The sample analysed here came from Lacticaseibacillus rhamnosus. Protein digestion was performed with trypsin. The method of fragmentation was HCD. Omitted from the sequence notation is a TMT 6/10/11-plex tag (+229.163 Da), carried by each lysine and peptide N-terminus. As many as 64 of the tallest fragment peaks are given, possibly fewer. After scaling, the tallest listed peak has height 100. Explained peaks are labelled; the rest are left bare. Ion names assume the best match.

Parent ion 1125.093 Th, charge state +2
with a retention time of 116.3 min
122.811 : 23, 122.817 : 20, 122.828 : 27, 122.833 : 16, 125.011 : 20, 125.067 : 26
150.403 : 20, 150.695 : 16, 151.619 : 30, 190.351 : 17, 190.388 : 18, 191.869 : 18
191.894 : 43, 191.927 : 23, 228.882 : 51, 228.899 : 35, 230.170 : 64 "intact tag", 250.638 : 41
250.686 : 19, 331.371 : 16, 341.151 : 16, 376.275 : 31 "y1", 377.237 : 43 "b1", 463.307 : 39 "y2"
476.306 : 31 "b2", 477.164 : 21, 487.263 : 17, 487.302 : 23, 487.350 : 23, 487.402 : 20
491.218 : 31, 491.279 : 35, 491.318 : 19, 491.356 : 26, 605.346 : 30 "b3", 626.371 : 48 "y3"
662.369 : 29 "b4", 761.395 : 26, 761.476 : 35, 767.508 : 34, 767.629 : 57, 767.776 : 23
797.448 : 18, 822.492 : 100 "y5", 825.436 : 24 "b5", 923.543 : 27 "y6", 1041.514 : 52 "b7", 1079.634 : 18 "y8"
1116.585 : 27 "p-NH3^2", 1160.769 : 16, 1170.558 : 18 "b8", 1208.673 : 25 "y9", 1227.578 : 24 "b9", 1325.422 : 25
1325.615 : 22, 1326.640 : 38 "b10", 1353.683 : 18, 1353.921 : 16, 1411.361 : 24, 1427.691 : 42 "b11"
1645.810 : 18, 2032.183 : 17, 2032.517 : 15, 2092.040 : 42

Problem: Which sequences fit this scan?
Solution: FVEGYTDEGVTPVYSK
Assignment confidence: 99%